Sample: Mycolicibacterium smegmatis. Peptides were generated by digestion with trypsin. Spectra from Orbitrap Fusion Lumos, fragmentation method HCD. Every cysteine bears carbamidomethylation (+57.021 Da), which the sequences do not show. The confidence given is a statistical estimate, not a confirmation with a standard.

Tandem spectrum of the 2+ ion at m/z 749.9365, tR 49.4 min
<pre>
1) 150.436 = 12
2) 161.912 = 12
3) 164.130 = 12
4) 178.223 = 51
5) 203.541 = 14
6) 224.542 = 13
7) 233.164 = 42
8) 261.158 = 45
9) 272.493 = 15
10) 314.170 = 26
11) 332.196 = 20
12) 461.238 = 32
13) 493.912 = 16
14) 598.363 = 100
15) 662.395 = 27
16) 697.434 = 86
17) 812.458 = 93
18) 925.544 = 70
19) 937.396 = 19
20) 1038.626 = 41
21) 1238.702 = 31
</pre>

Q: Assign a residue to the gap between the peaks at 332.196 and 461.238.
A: The step is 129.042; glutamate (E) has residue mass 129.043 and matches it.

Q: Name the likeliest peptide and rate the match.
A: FLAELLDVPTPKR (confident, 99%)

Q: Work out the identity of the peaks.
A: 598.363 y_5, 697.434 y_6, 812.458 y_7, 925.544 y_8, 1038.626 y_9, 1238.702 y_11, 261.158 b_2, 332.196 b_3, 461.238 b_4, 233.164 a_2, 314.170 LAE internal

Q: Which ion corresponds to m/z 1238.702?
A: The signal at m/z 1238.702 corresponds to y_11, namely the last 11 residues (AELLDVPTPKR), charge 1+.

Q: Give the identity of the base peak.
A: Ion y_5 is the peak at m/z 598.363: the last 5 residues (PTPKR), charge 1+.

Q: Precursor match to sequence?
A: That is an error of +2.0 ppm, since the calculated m/z is 749.9350.